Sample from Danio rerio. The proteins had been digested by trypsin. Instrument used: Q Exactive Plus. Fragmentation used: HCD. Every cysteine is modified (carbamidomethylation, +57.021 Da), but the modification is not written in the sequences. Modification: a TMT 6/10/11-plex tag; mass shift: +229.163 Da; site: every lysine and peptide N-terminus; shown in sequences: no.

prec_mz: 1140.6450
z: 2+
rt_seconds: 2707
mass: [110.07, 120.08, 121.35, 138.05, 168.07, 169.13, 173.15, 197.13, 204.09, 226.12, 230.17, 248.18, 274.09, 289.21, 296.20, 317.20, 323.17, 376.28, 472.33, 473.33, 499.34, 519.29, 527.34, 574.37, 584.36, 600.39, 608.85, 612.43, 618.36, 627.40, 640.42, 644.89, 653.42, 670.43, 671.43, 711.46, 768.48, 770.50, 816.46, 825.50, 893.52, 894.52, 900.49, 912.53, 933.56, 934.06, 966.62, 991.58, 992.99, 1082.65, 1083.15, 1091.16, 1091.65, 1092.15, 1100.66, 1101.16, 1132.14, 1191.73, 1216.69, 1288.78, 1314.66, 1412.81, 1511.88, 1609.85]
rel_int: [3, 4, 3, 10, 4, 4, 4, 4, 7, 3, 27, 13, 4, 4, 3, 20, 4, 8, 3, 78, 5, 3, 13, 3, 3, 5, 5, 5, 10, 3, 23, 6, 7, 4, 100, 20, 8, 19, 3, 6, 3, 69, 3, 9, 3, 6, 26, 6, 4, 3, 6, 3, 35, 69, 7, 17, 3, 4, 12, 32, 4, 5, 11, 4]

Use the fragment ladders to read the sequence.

The precursor appears at m/z 1140.6450 with charge 2+; its neutral mass is 2279.275 Da.

y fragments, read from the C-terminus, starting with one water and one proton (19.018):
y1 376.28: +357.26 = K(+229.16)
y2 473.33: +97.05 = P
y3 574.37: +101.04 = T
y4 671.43: +97.06 = P
y5 770.50: +99.07 = V
y7 966.62: +196.12 = a mass that would fit P + V
y9 1191.73: +225.11 = a mass that would fit P + Q
y10 1288.78: +97.05 = P
Remainder from the last y ion to MH+: 991.50 = an unassigned stretch

Here is the b series, read from the N-terminus and starting from a proton (1.007):
b1 317.20: +316.19 = S with the terminal +229.16
b3 527.34: +210.14 = a mass that would fit L/I + P
b4 640.42: +113.08 = L/I
b5 711.46: +71.04 = A
b6 768.48: +57.02 = G
b7 825.50: +57.02 = G
b 1314.66: +489.16 = an unassigned stretch
b 1609.85: +295.19 = an unassigned stretch

From b 825.50, y 1288.78 and the neutral mass: 167.01 = S(+79.97)

The steps fix S[210.14 Da]LAGGS(ph)P[225.11 Da][196.12 Da]VPTPK, where a mass stands for residues that they leave open. Mass does not tell L from I, so L stands for either.

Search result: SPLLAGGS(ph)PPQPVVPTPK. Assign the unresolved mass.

210.14 = PL (calculated 210.137)
225.11 = PQ (calculated 225.111)
196.12 = PV (calculated 196.121)
Total: 2279.270 Da calculated, 2279.275 Da from the precursor.

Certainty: 99%
Fragment annotation: 169.13 -> int(PV-CO); 197.13 -> int(PV); 226.12 -> int(PQ); 230.17 -> intact tag; 289.21 -> a1; 296.20 -> int(PVV); 317.20 -> b1; 323.17 -> int(PPQ); 376.28 -> y1; 473.33 -> y2; 499.34 -> a3; 519.29 -> int(PPQPV); 527.34 -> b3; 574.37 -> y3; 612.43 -> a4; 618.36 -> int(PPQPVV); 640.42 -> b4; 644.89 -> y10²⁺; 653.42 -> y4-H2O; 671.43 -> y4; 711.46 -> b5; 768.48 -> b6; 770.50 -> y5; 825.50 -> b7; 894.52 -> b8-H3PO4; 933.56 -> y17-H3PO4²⁺; 934.06 -> y17-H3PO4²⁺+i; 966.62 -> y7; 991.58 -> b9-H3PO4; 1091.65 -> precursor-H3PO4²⁺; 1092.15 -> precursor-H3PO4²⁺+i; 1191.73 -> y9; 1216.69 -> b11-H3PO4; 1288.78 -> y10; 1314.66 -> b11; 1412.81 -> b13-H3PO4; 1511.88 -> b14-H3PO4; 1609.85 -> b14